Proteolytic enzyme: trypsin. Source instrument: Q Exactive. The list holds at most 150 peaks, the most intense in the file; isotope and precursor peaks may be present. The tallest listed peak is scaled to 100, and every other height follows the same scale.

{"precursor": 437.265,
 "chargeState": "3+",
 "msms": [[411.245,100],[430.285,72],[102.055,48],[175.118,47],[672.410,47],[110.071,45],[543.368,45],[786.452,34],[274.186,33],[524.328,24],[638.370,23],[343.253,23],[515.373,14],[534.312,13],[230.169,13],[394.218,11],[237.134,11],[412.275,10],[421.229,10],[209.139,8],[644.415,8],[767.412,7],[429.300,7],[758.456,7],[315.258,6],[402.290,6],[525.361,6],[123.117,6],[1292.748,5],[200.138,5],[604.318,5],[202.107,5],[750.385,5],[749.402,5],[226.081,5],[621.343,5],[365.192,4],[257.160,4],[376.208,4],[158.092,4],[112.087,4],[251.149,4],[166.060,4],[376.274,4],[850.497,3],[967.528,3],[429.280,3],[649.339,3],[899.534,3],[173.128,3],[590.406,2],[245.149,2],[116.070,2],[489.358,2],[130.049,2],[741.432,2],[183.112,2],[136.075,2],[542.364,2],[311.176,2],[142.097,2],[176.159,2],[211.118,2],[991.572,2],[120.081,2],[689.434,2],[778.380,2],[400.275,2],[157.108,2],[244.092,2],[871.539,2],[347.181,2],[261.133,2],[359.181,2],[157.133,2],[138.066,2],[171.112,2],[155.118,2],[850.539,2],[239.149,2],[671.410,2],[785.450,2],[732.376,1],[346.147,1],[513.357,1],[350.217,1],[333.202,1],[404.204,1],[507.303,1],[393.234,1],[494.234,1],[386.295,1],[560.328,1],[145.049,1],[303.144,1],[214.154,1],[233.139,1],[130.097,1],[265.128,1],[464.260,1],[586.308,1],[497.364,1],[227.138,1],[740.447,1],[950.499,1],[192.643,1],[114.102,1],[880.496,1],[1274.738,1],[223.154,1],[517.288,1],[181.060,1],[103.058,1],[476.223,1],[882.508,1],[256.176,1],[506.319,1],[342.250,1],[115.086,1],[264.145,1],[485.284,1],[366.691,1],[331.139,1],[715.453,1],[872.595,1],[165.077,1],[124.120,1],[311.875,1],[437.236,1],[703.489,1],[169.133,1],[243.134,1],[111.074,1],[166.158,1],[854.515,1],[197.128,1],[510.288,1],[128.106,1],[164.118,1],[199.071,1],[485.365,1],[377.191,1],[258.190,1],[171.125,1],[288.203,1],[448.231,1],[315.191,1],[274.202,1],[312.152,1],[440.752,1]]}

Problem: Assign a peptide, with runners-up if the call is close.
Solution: (tmt)-LSLENIHVR
Confidence in the match: 0.99

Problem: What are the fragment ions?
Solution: 175.118 y1 +R, 274.186 y2 +V, 411.245 y3 +H, 524.328 y4 +I, 638.370 y5 +N, 767.412 y6 +E, 880.496 y7 +L, 440.752 y7^2, 967.528 y8 +S, 343.253 b1 +(tmt)-L, 430.285 b2 +S, 543.368 b3 +L, 672.410 b4 +E, 786.452 b5 +N, 899.534 b6 +I, 157.108 y1-H2O, 158.092 y1-NH3, 256.176 y2-H2O, 257.160 y2-NH3, 393.234 y3-H2O, 394.218 y3-NH3, 506.319 y4-H2O, 507.303 y4-NH3, 621.343 y5-NH3, 311.176 y5-NH3^2, 749.402 y6-H2O, 750.385 y6-NH3, 950.499 y8-NH3, 412.275 b2-H2O, 525.361 b3-H2O, 882.508 b6-NH3, 510.288 b7-NH3^2, 315.258 a1, 402.290 a2, 515.373 a3, 644.415 a4, 758.456 a5, 871.539 a6, 209.139 internal HV-CO, 223.154 internal IH-CO, 226.081 internal EN-H2O, 237.134 internal HV, 243.134 internal LE, 244.092 internal EN, 251.149 internal IH, 350.217 internal IHV, 365.192 internal NIH, 464.260 internal NIHV, 494.234 internal ENIH, 102.055 imm(E), 110.071 imm(H), 112.087 imm(R-NH3), 230.169 cleaved tag, 103.058 imm(E) iso1, 111.074 imm(H) iso1

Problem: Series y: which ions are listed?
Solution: y1, y2, y3, y4, y5, y6, y7 and y8.

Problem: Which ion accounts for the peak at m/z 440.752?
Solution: m/z 440.752 is labelled y7^2, which refers to the last 7 residues (LENIHVR), charge 2+.

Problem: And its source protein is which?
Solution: Probable ATP-dependent RNA helicase DDX46 (NEMVEDRAFT_v1g164776, A7S034), residues 120 to 128.